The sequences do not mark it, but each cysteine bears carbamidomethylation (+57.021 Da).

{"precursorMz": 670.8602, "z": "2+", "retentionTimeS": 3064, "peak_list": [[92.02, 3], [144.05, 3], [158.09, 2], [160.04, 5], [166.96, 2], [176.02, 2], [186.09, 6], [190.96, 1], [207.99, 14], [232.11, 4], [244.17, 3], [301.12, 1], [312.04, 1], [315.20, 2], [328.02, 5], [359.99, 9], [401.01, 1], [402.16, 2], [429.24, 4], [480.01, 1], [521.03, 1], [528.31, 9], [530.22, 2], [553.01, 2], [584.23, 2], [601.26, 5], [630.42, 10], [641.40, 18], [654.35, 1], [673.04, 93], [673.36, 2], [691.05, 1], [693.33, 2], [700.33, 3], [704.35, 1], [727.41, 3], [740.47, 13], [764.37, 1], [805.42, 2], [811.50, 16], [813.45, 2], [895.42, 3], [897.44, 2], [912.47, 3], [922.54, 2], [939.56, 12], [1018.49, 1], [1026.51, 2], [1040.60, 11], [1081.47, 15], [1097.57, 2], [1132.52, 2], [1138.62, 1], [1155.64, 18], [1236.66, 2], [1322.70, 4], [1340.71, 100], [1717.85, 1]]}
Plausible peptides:
1. NADTQAVLVNAPK	confident
Bonds covered: 10 of 12
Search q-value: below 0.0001
Protein: Histidine--tRNA ligase (hisS, C3K1L3)
Residues: 213-225
Taxon: Pseudomonas fluorescens
Measured neutral mass: 1339.706 Da
Annotation:
- a2, 158.09
- b2, 186.09
- y2, 244.17
- y3, 315.20
- b4, 402.16
- y4, 429.24
- y5, 528.31
- b5, 530.22
- b6-NH3, 584.23
- b6, 601.26
- y6, 641.40
- b7, 700.33
- y7, 740.47
- y8, 811.50
- b9, 912.47
- y9-NH3, 922.54
- y9, 939.56
- b10, 1026.51
- y10, 1040.60
- b11, 1097.57
- y11-NH3, 1138.62
- y11, 1155.64
- prec, 1340.71

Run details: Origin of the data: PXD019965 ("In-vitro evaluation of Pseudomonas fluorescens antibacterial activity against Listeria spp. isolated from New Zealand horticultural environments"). The sample was obtained from Pseudomonas fluorescens. Enzyme: trypsin. Instrument of acquisition: TripleTOF 6600.